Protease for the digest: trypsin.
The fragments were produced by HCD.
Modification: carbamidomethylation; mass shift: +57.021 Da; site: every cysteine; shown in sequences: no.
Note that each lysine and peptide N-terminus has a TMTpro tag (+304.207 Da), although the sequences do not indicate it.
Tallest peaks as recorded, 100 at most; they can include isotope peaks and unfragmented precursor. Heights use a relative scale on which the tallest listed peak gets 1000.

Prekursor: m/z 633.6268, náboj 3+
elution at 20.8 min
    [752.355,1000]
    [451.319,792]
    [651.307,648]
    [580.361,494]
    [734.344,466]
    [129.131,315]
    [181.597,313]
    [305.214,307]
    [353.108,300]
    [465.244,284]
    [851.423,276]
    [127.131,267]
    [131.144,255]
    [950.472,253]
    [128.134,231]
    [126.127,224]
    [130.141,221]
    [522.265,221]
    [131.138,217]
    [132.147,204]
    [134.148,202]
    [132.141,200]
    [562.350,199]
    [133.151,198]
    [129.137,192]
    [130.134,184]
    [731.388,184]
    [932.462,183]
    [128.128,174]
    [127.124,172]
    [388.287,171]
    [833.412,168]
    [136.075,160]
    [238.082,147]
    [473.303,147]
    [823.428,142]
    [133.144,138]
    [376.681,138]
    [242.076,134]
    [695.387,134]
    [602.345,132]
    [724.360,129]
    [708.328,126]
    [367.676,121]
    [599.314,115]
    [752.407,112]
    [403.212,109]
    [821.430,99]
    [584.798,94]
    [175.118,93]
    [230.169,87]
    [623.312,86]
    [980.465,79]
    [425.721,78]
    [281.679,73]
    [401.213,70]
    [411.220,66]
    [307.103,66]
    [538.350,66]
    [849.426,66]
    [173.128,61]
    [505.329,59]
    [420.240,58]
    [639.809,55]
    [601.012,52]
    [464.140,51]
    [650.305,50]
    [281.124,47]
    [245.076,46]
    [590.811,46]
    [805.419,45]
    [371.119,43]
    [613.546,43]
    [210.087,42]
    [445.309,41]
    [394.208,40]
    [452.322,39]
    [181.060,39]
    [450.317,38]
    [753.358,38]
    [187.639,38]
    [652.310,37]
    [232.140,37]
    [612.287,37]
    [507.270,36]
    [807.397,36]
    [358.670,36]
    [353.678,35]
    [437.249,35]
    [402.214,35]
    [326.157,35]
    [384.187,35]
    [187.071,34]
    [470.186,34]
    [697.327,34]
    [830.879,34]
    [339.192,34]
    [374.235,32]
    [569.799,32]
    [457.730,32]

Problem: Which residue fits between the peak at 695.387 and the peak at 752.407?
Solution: Gap of 57.020 observed, consistent with residue mass 57.021 for glycine (G).

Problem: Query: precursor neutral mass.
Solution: 1897.859 Da, calculated as (m/z − 1.00728) × 3.

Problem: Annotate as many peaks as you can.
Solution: 752.355 (b4), 451.319 (y1), 651.307 (b3), 580.361 (y2), 734.344 (b4-H2O), 129.131 (reporter), 305.214 (tag ion), 465.244 (b1), 851.423 (b5), 127.131 (reporter), 131.144 (reporter), 950.472 (y6-H3PO4), 128.134 (reporter), 126.127 (reporter), 130.141 (reporter), 522.265 (b2), 131.138 (reporter), 132.147 (reporter), 134.148 (reporter), 132.141 (reporter), 562.350 (y2-H2O), 133.151 (reporter), 129.137 (reporter), 130.134 (reporter), 128.128 (reporter), 127.124 (reporter), 833.412 (b5-H2O), 823.428 (a5), 133.144 (reporter), 695.387 (y3), 724.360 (a4), 752.407 (y4), 821.430 (y5-H3PO4), 623.312 (a3), 980.465 (b6), 281.679 (y2-H2O++), 411.220 (y5-H3PO4++), 245.076 (internal DE), 452.322 (y1 13C), 753.358 (b4 13C), 652.310 (b3 13C), 437.249 (a1), 187.071 (internal GE), 339.192 (y3-H2O++)

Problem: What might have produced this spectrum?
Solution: CGETVES(+79.97)GDEK
How sure: confident

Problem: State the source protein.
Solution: Lariat debranching enzyme (Dbr1, Q923B1), residues 499 to 509.

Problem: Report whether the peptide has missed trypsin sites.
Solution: No missed sites.

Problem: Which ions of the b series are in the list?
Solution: b1, b2, b3, b4, b5 and b6.

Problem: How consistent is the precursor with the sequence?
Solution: Theoretical m/z 633.6281; mass error -2.1 ppm.